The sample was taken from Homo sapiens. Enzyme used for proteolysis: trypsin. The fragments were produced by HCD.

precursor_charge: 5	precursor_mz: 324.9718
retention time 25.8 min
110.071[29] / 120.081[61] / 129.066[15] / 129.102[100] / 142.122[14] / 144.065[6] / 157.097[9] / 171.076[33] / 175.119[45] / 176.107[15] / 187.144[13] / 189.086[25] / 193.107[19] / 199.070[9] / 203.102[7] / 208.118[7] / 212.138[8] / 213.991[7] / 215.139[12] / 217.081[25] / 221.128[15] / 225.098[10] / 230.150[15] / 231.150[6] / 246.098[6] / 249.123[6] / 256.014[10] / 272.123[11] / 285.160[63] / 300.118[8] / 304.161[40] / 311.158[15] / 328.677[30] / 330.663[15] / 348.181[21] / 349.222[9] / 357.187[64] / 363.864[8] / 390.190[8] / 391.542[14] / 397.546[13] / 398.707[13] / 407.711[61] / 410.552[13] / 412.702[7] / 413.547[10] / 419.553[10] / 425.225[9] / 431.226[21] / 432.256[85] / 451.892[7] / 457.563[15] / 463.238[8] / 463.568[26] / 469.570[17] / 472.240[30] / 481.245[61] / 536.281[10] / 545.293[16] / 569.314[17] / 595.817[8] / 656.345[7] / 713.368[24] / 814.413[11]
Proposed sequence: LTDTTKFTGSHKER
Conf.: very high, 99%
Alternative assignments: none found
Mods: none | Mass error: -2.5 ppm | Intensity explained: 68% | Bond coverage: 12 of 13 | Protein: Tubulin polymerization-promoting protein (TPPP, O94811) | Protein's organism: Homo sapiens | Residues whose order the peaks leave open: L1-T2
Identified fragments: y1 (175.12); y2 (304.16); y3 (432.26); y4 (569.31); y4++ (285.16); y5 (656.35); y5++ (328.68); y6 (713.37); y6++ (357.19); y7 (814.41); y7++ (407.71); y8++ (481.25); y9++ (545.29); y9+++ (363.86); y10++ (595.82); y10+++ (397.55); y11+++ (431.23); y12+++ (469.57); b2 (215.14); y3-NH3++ (208.12); y6-H2O++ (348.18); y7-H2O++ (398.71); y8-H2O++ (472.24); y9-H2O++ (536.28); a2 (187.14); int TD-CO (189.09); int TD-H2O (199.07); int TT (203.10); int TK-H2O (212.14); int TD (217.08); int FT-CO (221.13); int SH (225.10); int TK (230.15); int FT (249.12); immonium H (110.07); immonium F (120.08)